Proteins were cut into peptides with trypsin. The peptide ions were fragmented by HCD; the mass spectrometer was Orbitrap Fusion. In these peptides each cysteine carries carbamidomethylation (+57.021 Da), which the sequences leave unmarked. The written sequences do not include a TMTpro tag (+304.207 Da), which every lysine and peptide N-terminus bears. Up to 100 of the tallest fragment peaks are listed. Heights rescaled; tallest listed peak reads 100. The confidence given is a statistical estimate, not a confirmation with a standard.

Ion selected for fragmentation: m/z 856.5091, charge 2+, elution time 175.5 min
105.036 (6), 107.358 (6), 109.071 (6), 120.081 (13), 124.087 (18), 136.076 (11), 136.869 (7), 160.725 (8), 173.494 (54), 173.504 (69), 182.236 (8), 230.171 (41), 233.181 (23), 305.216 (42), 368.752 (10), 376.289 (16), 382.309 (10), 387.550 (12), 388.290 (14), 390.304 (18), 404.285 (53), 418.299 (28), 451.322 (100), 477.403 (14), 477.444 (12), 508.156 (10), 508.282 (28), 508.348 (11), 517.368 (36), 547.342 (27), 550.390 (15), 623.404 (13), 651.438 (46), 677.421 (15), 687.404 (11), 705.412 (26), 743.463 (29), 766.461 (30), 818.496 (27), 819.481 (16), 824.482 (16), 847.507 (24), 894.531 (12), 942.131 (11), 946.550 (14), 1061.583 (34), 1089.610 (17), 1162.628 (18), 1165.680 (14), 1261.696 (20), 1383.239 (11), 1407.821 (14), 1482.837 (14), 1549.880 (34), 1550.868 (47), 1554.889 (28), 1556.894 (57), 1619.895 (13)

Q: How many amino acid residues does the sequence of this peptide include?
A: Residues: 10.

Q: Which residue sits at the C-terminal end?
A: K = lysine.

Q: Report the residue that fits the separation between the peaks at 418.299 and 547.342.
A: The gap is 129.043, which matches glutamate (E), residue mass 129.043.

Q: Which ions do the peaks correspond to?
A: 451.322 is y1; 651.438 is y3; 305.216 is intact tag; 1061.583 is b7; 766.461 is y4; 418.299 is b1; 818.496 is b5; 547.342 is b2; 705.412 is b4; 847.507 is prec-H2O²⁺; 1261.696 is b9; 1162.628 is b8; 390.304 is a1; 550.390 is y2; 677.421 is a4; 1165.680 is y8; 946.550 is b6; 894.531 is y5; 687.404 is b4-H2O

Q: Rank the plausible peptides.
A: {"LESALQDTVK": 0.99}

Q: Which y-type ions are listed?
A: y1, y2, y3, y4, y5 and y8.

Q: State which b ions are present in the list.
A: b1, b2, b4, b5, b6, b7, b8 and b9.